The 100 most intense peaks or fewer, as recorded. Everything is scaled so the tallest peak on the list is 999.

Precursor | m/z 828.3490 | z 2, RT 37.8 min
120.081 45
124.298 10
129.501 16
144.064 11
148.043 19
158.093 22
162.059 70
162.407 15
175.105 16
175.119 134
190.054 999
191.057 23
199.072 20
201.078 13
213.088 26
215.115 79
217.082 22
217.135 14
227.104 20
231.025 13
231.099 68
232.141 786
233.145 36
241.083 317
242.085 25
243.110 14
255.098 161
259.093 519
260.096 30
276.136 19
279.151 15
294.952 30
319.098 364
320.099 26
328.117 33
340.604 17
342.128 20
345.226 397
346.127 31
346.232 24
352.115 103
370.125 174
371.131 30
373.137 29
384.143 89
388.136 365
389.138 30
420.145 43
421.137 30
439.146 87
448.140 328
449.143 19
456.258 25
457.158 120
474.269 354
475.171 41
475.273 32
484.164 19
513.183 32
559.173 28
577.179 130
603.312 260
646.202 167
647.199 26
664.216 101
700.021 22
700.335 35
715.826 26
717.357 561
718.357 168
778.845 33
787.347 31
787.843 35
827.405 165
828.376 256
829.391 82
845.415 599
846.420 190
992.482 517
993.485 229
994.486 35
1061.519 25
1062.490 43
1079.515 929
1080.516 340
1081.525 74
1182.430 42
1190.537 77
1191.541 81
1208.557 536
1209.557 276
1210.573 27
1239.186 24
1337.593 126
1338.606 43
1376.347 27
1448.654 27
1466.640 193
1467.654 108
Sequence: [Acetyl]-M[Oxidation]EEESFQNEEIGR
How sure: very high
PTMs: acetylation on the N-terminus and oxidation on M1 | Formula: C67H102N18O29S | Error: +3.2 ppm | Explained intensity: 89% | Bond coverage: 12 of 12 | Protein match: Spermatogenesis-associated protein 20 (SPATA20, Q8TB22) | Position in protein: 116-128 | Precursor neutral mass: 1654.683 Da | Residues the ladder does not order: none
Peak assignments:
b1 190.054
y9 1079.515
y2 232.141
y7 845.415
y6 717.357
y10 1208.557
internal EE 259.093
y8 992.482
y3 345.226
internal EEE 388.136
b2 319.098
y4 474.269
y9 isotope 1080.516
b3 448.140
internal EE-H2O 241.083
y10 isotope 1209.557
y5 603.312
y8 isotope 993.485
y12 1466.640
y7 isotope 846.420
internal EEE-H2O 370.125
y6 isotope 718.357
b5-H2O 646.202
b2-CH4SO 255.098
y1 175.119
b4 577.179
y11 1337.593
y12 isotope 1467.654
b5 664.216
b3-CH4SO 384.143
y10-NH3 1191.541
y2-NH3 215.115
y10-H2O 1190.537
y9 2nd isotope 1081.525
a1 162.059
internal EE-CO 231.099
imm. F 120.081
y11 isotope 1338.606
y9-NH3 1062.490
a3 420.145
b9 1182.430
internal EEES 475.171
y2 isotope 233.145
y6-NH3 700.335
y8 2nd isotope 994.486
internal EES-H2O 328.117
y4 isotope 475.273
b4-CH4SO 513.183
internal EES 346.127
internal EEE-H2O isotope 371.131
internal EEE isotope 389.138
internal EE isotope 260.096
internal NEE 373.137
b4-H2O 559.173
b5-H2O isotope 647.199
b2 isotope 320.099
y4-H2O 456.258
internal EE-H2O isotope 242.085
y3 isotope 346.232
b1 isotope 191.057
y1-NH3 158.093
internal ES 217.082
internal ES-H2O 199.072
internal FQ 276.136
b3 isotope 449.143
internal QN 243.110

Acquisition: Source species: Homo sapiens. Note that fragmentation was by HCD.